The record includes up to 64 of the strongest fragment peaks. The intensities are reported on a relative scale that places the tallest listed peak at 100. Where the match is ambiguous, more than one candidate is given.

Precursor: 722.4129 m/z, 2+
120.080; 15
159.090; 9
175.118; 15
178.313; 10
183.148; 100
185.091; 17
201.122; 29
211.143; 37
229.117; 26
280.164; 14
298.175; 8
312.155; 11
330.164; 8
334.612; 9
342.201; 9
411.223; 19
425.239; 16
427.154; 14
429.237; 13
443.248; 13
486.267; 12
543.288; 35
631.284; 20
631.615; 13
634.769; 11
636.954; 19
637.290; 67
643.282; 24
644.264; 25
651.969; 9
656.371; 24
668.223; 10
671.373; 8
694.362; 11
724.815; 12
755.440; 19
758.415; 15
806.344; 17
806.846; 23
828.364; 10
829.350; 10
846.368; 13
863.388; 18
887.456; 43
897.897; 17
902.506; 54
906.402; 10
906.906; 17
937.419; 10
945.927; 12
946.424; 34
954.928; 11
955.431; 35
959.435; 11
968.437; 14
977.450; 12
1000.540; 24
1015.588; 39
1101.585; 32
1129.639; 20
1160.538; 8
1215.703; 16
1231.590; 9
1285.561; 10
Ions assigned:
* 486.267 = y6+
* 543.288 = y7+
* 656.371 = y8+
* 755.440 = y9+
* 902.506 = y10+
* 1215.703 = y13+
* 229.117 = b2+
* 330.164 = b3+
* 429.237 = b4+
* 1015.588 = b10+
* 443.248 = y10-NH3++
* 312.155 = b3-H2O+
* 411.223 = b4-H2O+
* 671.373 = b6-H2O+
* 201.122 = a2+
* 120.080 = imm F
Possible sequences:
1. EVTVIFVLGGPGAGK [99%]
Modifications: none; Monoisotopic mass: 1442.8133 Da; Intensity explained: 27%; Stretches of unproven order: E1-V2, P11-K15

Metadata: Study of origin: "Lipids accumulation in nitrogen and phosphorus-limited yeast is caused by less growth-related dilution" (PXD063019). Organisms in this study: Yarrowia lipolytica and Rhodotorula toruloides. The digestion used trypsin. Fragmentation mode: HCD.